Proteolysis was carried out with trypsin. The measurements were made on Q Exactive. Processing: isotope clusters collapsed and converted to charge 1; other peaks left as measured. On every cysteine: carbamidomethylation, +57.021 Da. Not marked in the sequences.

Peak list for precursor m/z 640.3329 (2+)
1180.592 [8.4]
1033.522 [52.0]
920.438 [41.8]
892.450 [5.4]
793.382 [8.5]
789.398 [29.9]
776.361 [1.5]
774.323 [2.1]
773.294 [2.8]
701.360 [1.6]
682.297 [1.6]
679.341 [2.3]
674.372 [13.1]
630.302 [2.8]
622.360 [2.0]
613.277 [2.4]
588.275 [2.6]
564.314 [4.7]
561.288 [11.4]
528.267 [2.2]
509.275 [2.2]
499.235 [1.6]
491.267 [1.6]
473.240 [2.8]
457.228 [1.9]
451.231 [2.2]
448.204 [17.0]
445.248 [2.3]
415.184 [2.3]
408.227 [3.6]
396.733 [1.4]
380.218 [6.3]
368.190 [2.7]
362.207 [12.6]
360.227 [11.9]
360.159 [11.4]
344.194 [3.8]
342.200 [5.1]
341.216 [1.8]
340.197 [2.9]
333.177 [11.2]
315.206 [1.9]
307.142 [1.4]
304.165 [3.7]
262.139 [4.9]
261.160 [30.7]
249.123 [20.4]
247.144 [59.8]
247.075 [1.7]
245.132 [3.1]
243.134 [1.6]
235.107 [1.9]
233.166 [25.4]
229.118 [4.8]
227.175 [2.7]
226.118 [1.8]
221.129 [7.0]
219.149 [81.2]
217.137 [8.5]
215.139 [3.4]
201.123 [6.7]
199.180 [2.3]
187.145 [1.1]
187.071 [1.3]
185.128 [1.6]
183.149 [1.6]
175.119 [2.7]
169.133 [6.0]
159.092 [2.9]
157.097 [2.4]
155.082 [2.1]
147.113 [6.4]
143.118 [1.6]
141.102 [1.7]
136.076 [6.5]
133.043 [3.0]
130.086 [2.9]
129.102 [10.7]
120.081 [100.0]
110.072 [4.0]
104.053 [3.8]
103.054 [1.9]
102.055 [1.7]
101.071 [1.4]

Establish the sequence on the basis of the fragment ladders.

The precursor is at m/z 640.3329, its charge is 2+, and its neutral mass is 1278.651 Da.

y-ion series, C-terminus onward, starting at 19.018 (water plus a proton):
y1 147.113: +128.095 = K
y2 262.139: +115.026 = D
y3 333.177: +71.038 = A
y4 448.204: +115.027 = D
y5 561.288: +113.084 = L/I
y6 674.372: +113.084 = L/I
y7 789.398: +115.026 = D
y8 920.438: +131.040 = M
y9 1033.522: +113.084 = L/I
y10 1180.592: +147.070 = F
Last y ion to whole peptide (MH+): 99.07 = V

b ladder, starting at 1.007 for a proton, read from the N-terminus:
b2 247.144: +246.137 = tentatively F + V, order unknown
b3 360.227: +113.083 = L/I
b4 491.267: +131.040 = M

The matched peptide is VFLMDLLDADK, calculated mass 1278.653 Da. The mass differences alone cannot distinguish L from I.

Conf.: 99%
Assigned peaks: 120.081: imm F, 219.149: a2, 247.144: b2, 1033.522: y9, 920.438: y8, 261.160: int FL, 789.398: y7, 233.166: int FL-CO, 448.204: y4, 674.372: y6, 360.227: b3, 561.288: y5, 360.159: int LMD, 333.177: y3, 129.102: y1-H2O, 217.137: int LM-CO, 1180.592: y10, 201.123: int DL-CO, 147.113: y1, 342.200: int DLL, 262.139: y2, 229.118: int DL, 104.053: imm M, 245.132: int LM, 130.086: y1-NH3, 473.240: int LMDL, 227.175: int LL, 199.180: int LL-CO, 415.184: int LDAD, 457.228: int DLLD, 247.075: int MD, 491.267: b4, 187.071: int DA